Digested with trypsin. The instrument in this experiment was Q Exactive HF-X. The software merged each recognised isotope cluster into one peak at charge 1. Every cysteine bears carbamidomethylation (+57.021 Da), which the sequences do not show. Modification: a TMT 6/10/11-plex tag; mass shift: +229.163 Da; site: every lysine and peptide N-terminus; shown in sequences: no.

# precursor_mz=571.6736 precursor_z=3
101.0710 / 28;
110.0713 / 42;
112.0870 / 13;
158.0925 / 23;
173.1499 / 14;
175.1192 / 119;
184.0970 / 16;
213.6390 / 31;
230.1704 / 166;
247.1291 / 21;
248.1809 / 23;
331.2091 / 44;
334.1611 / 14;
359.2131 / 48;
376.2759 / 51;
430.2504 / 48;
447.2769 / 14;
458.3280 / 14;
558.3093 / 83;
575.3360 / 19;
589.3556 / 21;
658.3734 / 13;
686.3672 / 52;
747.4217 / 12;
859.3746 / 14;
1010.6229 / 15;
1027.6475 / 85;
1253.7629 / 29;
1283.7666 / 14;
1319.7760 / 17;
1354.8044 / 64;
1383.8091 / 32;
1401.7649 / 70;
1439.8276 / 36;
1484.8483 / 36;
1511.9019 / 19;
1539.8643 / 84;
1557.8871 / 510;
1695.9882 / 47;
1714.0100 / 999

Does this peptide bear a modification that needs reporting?
None.

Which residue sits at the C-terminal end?
That is arginine (R).

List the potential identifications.
- EAQQPLKEGVR [99%]

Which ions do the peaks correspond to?
tag ion at 230.1704, y1+ at 175.1192, y7+ at 1027.6475, b3+ at 558.3093, y10+ at 1354.8044, b4+ at 686.3672, b1+ at 359.2131, b2+ at 430.2504, y3+ at 331.2091, b9+ at 1439.8276, b7+ at 1253.7629, Q immonium at 101.0710, y1-NH3+ at 158.0925, y7-NH3+ at 1010.6229, y9+ at 1283.7666, a4+ at 658.3734, R-NH3 immonium at 112.0870

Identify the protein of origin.
Small G protein signaling modulator 3 (SGSM3, Q96HU1), residues 724 to 734.

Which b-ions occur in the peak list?
b1, b2, b3, b4, b7 and b9.

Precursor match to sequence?
A theoretical m/z of 571.6735 puts the error at +0.2 ppm.

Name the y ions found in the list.
y1, y3, y7, y9 and y10.